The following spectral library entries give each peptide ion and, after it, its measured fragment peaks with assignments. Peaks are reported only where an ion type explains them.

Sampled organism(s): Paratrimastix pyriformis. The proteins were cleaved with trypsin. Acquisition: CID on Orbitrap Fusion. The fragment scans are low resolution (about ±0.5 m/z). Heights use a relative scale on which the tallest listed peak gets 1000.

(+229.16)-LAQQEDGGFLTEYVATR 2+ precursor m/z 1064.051
[914.6, 1000] "b6"
[1213.7, 688] "y11"
[915.7, 551] "b6 13C"
[542.4, 195] "b3"
[609.3, 172] "y5"
[799.4, 164] "b5"
[343.3, 149] "b1"
[1288.7, 142] "b10"
[1328.7, 133] "y12"
[1175.7, 121] "b9"
[414.3, 116] "b2"
[1028.6, 115] "b8"
[1176.7, 112] "b9 13C"
[1457.8, 97] "y13"
[1518.9, 96] "b12"
[670.3, 95] "b4"
[800.3, 87] "b5 13C"
[839.4, 85] "y7"
[971.6, 73] "b7"
Estimated confidence: 99%

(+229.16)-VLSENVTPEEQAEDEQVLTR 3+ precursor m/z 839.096
[1064.5, 1000] "b17(2+)"
[772.6, 847] "y13(2+)"
[972.6, 673] "b7"
[764.0, 541] "b12(2+)"
[1121.0, 403] "b18(2+)"
[973.6, 361] "b7 13C"
[871.5, 276] "b6"
[1171.4, 204] "b19(2+)"
[389.2, 203] "y3"
[989.5, 200] "y8"
[486.9, 178] "b7(2+)"
[276.2, 138] "y2"
[822.9, 111] "y14(2+)"
[1060.5, 107] "y9"
[488.2, 106] "y4"
[1543.8, 87] "y13"
[616.3, 69] "y5"
[990.5, 58] "y8 13C"
[745.3, 57] "y6"
[1544.8, 46] "y13 13C"
[390.2, 43] "y3 13C"
Estimated confidence: 99%

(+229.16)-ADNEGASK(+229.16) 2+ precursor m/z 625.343
[616.5, 1000] "precursor-H2O(2+)"
[416.3, 645] "b2"
[834.4, 629] "y6"
[591.3, 434] "y4"
[659.2, 258] "b4"
[463.3, 205] "y2"
[720.4, 167] "y5"
[787.3, 143] "b6"
[376.3, 127] "y1"
[716.2, 86] "b5"
[301.3, 74] "b1"
[534.3, 72] "y3"
Estimated confidence: 99%

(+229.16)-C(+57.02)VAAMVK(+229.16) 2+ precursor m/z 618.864
[748.5, 1000] "y5"
[390.2, 734] "b1"
[376.2, 670] "y1"
[847.5, 614] "y6"
[677.3, 548] "y4"
[560.2, 540] "b3"
[489.2, 506] "b2"
[762.3, 478] "b5"
[606.3, 477] "y3"
[475.4, 428] "y2"
[861.4, 415] "b6"
[631.3, 387] "b4"
[362.3, 226] "a1"
[461.3, 184] "a2"
[610.0, 176] "precursor-H2O(2+)"
[561.0, 53] "b3 13C"
[848.5, 47] "y6 13C"
[734.4, 44] "a5"
[532.1, 39] "a3"
[678.4, 39] "y4 13C"
[391.1, 34] "b1 13C"
[632.4, 34] "b4 13C"
Estimated confidence: 99%